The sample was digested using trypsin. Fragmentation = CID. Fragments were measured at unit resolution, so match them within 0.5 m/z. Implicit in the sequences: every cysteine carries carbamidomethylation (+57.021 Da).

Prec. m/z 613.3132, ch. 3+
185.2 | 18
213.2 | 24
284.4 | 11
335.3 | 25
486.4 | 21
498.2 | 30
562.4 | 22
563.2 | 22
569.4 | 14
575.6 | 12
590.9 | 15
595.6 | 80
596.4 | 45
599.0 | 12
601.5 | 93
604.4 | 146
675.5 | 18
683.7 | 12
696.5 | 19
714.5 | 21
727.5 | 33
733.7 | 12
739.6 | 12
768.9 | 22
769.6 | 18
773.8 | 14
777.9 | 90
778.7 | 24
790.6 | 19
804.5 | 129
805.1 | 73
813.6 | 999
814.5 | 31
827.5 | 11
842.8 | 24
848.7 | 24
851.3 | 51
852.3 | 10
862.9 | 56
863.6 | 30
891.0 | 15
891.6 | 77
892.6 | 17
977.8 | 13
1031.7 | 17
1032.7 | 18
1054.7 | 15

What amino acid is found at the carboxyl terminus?
K, lysine.

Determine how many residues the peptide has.
Residues: 16.

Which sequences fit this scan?
IVATSFDEIFDGK[Label:13C(6)15N(2)]DHK[Label:13C(6)15N(2)]
Confidence: 99%

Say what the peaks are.
| m/z | ion |
|---|---|
| 213.2 | b2 |
| 601.5 | b6-H2O or y10-H2O++ |
| 727.5 | y12++ |
| 777.9 | y13++ |
| 804.5 | y14-H2O++ |
| 813.6 | y14++ |
| 842.8 | b15++ |
| 863.6 | b8 |

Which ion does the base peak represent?
For m/z 813.6, the assignment is y14++: the last 14 residues (ATSFDEIFDGKDHK), charge 2+.

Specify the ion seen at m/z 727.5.
The peak at m/z 727.5 is the ion y12++, which here means the last 12 residues (SFDEIFDGKDHK), charge 2+.

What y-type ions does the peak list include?
y12, y13 and y14.